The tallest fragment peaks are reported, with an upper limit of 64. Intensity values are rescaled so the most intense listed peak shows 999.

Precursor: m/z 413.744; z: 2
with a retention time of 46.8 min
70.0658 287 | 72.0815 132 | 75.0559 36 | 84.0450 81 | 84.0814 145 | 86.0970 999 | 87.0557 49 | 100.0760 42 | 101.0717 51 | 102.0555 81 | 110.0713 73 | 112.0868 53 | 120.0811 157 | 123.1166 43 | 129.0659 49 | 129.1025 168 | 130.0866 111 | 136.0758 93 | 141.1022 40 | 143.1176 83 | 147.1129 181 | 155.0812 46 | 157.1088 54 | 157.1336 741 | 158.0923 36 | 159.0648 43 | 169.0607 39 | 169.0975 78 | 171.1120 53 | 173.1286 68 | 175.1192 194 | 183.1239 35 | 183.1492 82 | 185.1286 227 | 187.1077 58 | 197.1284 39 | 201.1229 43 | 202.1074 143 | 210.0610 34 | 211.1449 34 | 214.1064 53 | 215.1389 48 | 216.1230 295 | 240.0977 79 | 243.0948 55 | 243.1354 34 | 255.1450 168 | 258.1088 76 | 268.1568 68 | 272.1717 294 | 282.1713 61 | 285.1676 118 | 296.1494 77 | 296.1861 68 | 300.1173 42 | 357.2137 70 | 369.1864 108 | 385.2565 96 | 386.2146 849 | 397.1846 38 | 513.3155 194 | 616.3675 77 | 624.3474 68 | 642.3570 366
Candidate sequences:
#1 ALEQIPR [99%]
Explained intensity: 52%
Bonds covered: 5 of 6
Precursor neutral mass: 825.473 Da
Order not fixed by the main ion series: A1-L2
Marked peaks: 175.1192 (y1) | 272.1717 (y2) | 385.2565 (y3) | 513.3155 (y4) | 642.3570 (y5) | 185.1286 (b2) | 157.1088 (y1-H2O) | 158.0923 (y1-NH3) | 255.1450 (y2-NH3) | 624.3474 (y5-H2O) | 157.1336 (a2) | 183.1492 (int. IP-CO) | 211.1449 (int. IP) | 215.1389 (int. LE-CO) | 240.0977 (int. EQ-H2O) | 243.1354 (int. LE) | 258.1088 (int. EQ) | 70.0658 (imm P) | 84.0450 (imm E-H2O) | 86.0970 (imm L/I) | 101.0717 (imm Q) | 102.0555 (imm E) | 112.0868 (imm R-NH3)

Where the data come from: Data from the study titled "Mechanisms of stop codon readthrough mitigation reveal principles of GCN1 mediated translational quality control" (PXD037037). The study's record names Caenorhabditis elegans and Homo sapiens. Protein digestion was performed with trypsin. Instrument = Q Exactive HF; fragmentation = HCD.